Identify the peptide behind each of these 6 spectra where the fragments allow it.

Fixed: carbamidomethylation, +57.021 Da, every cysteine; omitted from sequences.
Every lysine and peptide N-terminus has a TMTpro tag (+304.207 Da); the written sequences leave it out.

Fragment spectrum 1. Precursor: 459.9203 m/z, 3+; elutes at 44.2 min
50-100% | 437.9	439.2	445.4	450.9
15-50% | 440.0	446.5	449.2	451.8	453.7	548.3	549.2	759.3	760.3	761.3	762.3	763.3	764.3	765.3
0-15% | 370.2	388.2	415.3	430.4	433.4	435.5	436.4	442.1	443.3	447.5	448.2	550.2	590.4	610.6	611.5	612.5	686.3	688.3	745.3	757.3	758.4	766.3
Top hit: not identified

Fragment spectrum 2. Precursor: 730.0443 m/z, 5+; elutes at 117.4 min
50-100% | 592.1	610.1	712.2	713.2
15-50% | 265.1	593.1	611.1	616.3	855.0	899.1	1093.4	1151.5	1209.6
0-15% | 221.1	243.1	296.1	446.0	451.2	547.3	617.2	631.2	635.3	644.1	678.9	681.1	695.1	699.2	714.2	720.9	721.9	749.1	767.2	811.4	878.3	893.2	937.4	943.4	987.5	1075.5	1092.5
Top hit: CLRANLLVLLTVVAVVAGVALGLGVSGAGGALALGP
Confidence in the match: 0.60
Peaks accounted for: none made

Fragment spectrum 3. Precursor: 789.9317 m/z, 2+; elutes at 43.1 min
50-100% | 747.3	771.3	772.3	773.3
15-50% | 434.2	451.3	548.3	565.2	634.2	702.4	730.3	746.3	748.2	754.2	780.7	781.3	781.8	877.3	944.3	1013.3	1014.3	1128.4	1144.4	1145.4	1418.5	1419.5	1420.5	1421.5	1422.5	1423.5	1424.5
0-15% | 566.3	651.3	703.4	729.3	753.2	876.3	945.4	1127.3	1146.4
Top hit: EAENQHNK isolated at M+1
Confidence in the match: 0.99
PTMs: only the fixed ones
Peaks accounted for: parent-NH3++ (781.3); y2 (565.2); y1 (451.3); b3 (634.2); y3 (702.4); b1 (434.2); b6 (1013.3); y5 (944.3); y7 (1144.4); b4-H2O (730.3); b5 (876.3); y5 13C (945.4); y3 13C (703.4); y2 13C (566.3)

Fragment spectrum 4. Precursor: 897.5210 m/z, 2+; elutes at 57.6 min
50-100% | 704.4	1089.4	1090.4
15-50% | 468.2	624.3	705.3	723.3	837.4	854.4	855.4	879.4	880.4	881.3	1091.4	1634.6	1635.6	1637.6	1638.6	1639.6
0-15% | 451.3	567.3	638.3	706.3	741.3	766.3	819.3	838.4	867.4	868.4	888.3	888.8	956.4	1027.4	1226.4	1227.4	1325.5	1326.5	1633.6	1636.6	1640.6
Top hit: YVAQAHDKPR isolated at M+1
Confidence in the match: 0.99
PTMs: only the fixed ones | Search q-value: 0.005
Peaks accounted for: y3 (704.4); b7 (1089.4); b7 13C (1090.4); y3 13C (705.3); b5 (837.4); b1 (468.2); y5 or b6-H2O (956.4); b2 (567.3); b5 13C (838.4); b3 (638.3); y4 (819.3); y9 (1325.5); b4 (766.3); y6 (1027.4); y9 13C (1326.5)

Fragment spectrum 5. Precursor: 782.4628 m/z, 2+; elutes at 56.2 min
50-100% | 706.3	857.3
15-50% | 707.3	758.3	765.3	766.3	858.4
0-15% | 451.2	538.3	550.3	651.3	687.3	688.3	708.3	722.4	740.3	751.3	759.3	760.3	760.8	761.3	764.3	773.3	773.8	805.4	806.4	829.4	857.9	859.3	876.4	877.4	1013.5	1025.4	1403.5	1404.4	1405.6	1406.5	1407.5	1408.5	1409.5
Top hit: SASHAVPASK isolated at M+1
Confidence in the match: 0.99
PTMs: only the fixed ones | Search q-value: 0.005
Peaks accounted for: y4 (706.3); b6 (857.3); y4 13C (707.3); b5 (758.3); b5 13C (759.3); b5-H2O (740.3); y5 (805.4); b4 (687.3); y6 (876.4); y2 (538.3); y1 (451.2); b3 (550.3); y5 13C (806.4); y7 (1013.5); a6 (829.4); b8 (1025.4); y6 13C (877.4)

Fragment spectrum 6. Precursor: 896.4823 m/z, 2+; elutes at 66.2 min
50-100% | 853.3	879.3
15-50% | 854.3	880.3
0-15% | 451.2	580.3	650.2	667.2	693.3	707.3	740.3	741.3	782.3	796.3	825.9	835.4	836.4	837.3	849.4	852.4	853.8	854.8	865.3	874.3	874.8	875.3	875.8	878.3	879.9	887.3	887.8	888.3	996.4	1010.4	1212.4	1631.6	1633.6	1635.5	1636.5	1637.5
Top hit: TSSSDTLSEEK
Confidence in the match: 0.60
Peaks accounted for: y1 (451.2); y4 (796.3); b5 (782.3); y6 (1010.4); b4 (667.2); b7 (996.4); parent-H2O++ (887.3); b6-H2O (865.3)

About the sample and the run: Source organism: Homo sapiens. Protein digestion was performed with trypsin. Data were collected with CID fragmentation on Orbitrap Fusion Lumos. The fragment scans are low resolution (about ±0.5 m/z).